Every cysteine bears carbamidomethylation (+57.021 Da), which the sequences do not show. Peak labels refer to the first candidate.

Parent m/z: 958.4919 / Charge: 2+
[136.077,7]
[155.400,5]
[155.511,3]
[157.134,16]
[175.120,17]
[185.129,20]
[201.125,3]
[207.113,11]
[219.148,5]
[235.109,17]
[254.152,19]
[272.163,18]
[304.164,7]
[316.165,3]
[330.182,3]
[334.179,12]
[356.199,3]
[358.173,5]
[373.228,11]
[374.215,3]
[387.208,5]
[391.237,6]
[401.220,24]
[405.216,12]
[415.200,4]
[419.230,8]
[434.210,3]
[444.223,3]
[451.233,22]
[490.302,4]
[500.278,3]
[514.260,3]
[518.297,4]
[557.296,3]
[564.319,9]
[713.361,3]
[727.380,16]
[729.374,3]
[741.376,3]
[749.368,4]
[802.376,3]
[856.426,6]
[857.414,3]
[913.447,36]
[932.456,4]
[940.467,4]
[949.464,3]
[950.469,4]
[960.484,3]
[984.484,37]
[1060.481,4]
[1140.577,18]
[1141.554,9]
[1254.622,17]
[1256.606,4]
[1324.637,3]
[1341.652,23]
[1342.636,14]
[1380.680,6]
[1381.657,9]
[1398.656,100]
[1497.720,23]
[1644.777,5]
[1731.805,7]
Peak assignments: Y immonium = 136.077, a2 = 157.134, y1 = 175.120, b2 = 185.129, internal IS = 201.125, internal SF-CO = 207.113, internal SF = 235.109, b3-H2O = 254.152, b3 = 272.163, y2 = 304.164, internal SFV-H2O = 316.165, internal SFV = 334.179, internal SNK[Formyl] = 358.173, a4 = 391.237, b4-H2O = 401.220, b4 = 419.230, y3-NH3 = 434.210, y3 = 451.233, a5 = 490.302, b5 = 518.297, y4 = 564.319, y5 = 727.380, y13 2+ = 749.368, y6 = 856.426, y15-H2O 2+ = 857.414, y7 = 913.447, y8 = 984.484, y9 = 1140.577, y10 = 1254.622, y11-NH3 = 1324.637, y11 = 1341.652, y12-H2O = 1380.680, y12-NH3 = 1381.657, y12 = 1398.656, y13 = 1497.720
Rank 1: AISFVGSNK[Formyl]AGEYIFER - 90%
PTMs: formylation on K9; Elemental formula: C87H130N22O27; Calculated mass: 1914.9476 Da; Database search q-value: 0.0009; Protein: Methylmalonate-semialdehyde/malonate-semialdehyde dehydrogenase [acylating], mitochondrial (ALDH6A1, Q02252)

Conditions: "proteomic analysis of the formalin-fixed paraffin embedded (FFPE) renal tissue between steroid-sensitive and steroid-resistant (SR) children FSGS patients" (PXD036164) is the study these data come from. Species sampled: Homo sapiens. Sample details: material: kidney biopsy, formalin-fixed paraffin-embedded; clinical group: focal segmental glomerulosclerosis (children). The proteins underwent trypsin digestion. Spectra were recorded on Q Exactive HF using HCD fragmentation.